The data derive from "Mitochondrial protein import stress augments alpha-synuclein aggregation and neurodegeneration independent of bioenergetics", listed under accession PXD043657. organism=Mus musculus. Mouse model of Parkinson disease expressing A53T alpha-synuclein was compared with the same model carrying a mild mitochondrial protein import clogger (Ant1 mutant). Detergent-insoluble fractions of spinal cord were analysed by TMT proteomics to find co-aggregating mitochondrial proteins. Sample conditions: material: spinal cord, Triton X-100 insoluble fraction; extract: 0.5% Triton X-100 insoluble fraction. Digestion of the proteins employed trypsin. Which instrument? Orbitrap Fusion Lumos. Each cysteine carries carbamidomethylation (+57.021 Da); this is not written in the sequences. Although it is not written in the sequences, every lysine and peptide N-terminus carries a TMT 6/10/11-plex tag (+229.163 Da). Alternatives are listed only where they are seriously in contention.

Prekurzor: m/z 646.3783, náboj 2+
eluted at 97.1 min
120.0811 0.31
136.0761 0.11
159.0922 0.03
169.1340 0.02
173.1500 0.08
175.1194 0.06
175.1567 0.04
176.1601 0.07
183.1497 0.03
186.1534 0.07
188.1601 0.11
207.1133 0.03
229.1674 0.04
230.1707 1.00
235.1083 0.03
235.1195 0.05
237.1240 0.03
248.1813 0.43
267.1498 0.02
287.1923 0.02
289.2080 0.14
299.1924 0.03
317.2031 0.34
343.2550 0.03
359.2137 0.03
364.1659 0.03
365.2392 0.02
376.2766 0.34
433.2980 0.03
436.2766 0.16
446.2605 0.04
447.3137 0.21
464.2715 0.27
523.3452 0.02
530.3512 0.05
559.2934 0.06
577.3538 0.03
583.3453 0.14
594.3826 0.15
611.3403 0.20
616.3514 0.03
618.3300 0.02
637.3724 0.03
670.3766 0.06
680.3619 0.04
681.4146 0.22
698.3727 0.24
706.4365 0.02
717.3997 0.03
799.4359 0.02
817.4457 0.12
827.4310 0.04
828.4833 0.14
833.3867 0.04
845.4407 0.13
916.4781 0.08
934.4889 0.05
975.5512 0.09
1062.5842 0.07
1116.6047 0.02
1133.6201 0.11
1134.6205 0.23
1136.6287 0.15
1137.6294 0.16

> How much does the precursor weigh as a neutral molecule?
Multiplying (m/z − 1.00728) by 2 gives a neutral mass of 1290.742 Da.

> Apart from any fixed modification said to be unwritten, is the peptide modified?
No modification to report.

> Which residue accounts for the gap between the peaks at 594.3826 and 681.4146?
The spacing of 87.0320 matches serine (S), whose residue mass is 87.0320.

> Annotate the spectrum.
120.08: F immonium
207.11: int. FS-CO
230.17: intact tag
235.11: int. FS
289.21: a1
317.20: b1
376.28: y1
436.28: a2
446.26: b2-H2O
447.31: y2
464.27: b2
577.35: y3-NH3
583.35: a3
594.38: y3
611.34: b3
637.37: parent-H2O++
670.38: a4
680.36: b4-H2O
681.41: y4
698.37: b4
817.45: a5
827.43: b5-H2O
828.48: y5
845.44: b5
916.48: b6
975.55: y6

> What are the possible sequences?
SFFSFAK [99%]

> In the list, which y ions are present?
y1, y2, y3, y4, y5 and y6.

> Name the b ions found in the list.
b1, b2, b3, b4, b5 and b6.

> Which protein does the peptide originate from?
Synaptic vesicle membrane protein VAT-1 homolog-like (Vat1l, Q80TB8), residues 285 to 291 (other genes whose proteins hold it: 1).

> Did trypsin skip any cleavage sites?
No.